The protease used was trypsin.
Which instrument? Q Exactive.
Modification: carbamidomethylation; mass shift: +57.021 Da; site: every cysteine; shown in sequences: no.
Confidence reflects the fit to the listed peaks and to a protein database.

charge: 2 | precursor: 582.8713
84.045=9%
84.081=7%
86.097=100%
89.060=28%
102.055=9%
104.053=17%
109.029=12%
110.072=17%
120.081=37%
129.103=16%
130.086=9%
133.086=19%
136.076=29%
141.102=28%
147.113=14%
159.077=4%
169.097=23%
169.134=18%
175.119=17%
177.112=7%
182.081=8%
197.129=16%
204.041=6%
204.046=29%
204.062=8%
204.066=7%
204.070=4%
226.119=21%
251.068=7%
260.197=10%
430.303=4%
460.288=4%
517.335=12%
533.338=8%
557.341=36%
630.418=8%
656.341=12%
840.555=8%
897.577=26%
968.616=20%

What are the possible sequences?
* VPAGPLLSGILK	high, 99%

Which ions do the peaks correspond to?
86.097	immonium L/I
897.577	y9
226.119	internal PAG
968.616	y10
169.134	a2
129.103	y1-H2O
197.129	b2
147.113	y1
517.335	y5
260.197	y2
130.086	y1-NH3
840.555	y8
630.418	y6
533.338	y11²⁺
84.081	immonium K-NH3
430.303	y4

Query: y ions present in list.
y1, y2, y4, y5, y6, y8, y9, y10 and y11.

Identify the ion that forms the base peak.
For m/z 86.097, the assignment is immonium L/I: the immonium ion of leucine or isoleucine.

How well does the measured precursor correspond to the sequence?
The error is +0.2 ppm relative to the theoretical m/z of 582.8712.

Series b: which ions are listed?
b2.